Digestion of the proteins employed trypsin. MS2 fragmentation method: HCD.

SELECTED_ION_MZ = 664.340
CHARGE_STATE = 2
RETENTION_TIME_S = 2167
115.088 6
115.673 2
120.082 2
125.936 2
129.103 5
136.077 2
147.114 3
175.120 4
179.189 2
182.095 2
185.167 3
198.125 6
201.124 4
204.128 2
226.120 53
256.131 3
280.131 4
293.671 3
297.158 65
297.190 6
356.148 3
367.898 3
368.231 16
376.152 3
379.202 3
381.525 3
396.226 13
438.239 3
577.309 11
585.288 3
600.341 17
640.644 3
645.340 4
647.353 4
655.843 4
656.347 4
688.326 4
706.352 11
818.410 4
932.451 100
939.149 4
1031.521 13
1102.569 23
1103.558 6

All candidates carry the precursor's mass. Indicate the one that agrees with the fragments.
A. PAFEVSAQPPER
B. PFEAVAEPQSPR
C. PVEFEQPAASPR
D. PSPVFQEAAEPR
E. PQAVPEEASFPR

E, i.e. PQAVPEEASFPR.

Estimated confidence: 0.99
Assignments: {"175.12": "y1", "577.31": "y5", "706.35": "y6", "932.45": "y8", "1031.52": "y9", "226.12": "b2", "297.16": "b3", "396.23": "b4", "280.13": "b3-NH3", "379.20": "b4-NH3", "198.13": "a2", "368.23": "a4", "356.15": "internal PEE", "120.08": "Imm-F"}